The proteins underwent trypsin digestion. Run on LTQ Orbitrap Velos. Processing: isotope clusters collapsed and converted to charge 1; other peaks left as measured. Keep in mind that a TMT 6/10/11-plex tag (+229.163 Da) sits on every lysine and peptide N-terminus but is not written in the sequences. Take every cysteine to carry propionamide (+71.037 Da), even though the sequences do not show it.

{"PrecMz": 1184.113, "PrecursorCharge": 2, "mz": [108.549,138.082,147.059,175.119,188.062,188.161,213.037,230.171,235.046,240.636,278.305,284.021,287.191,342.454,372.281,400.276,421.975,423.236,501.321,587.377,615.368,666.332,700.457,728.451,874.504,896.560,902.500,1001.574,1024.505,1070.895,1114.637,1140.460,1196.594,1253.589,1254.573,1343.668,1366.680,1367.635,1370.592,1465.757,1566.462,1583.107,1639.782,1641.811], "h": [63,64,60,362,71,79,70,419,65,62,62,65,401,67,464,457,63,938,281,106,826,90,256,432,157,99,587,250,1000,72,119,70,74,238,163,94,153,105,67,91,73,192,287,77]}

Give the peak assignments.
175.119 is y1, 423.236 is y3, 666.332 is y6, 1024.505 is y10, 1253.589 is y13, 1366.680 is y14, 1465.757 is y15, 1639.782 is y16, 287.191 is b1, 400.276 is b2, 501.321 is b3, 615.368 is b4, 728.451 is b5, 902.500 is b6, 1001.574 is b7, 1114.637 is b8, 372.281 is a2, 587.377 is a4, 700.457 is a5, 874.504 is a6, 230.171 is cleaved tag

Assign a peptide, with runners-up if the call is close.
* GITNLCVIGGDGSLTGADTFR | 99%

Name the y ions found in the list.
y1, y3, y6, y10, y13, y14, y15 and y16.

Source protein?
ATP-dependent 6-phosphofructokinase, muscle type (Pfkm, P47857), residues 109 to 129.

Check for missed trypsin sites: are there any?
None present.

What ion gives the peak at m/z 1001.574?
m/z 1001.574 = b7; the first 7 residues (GITNLCV), charge 1+.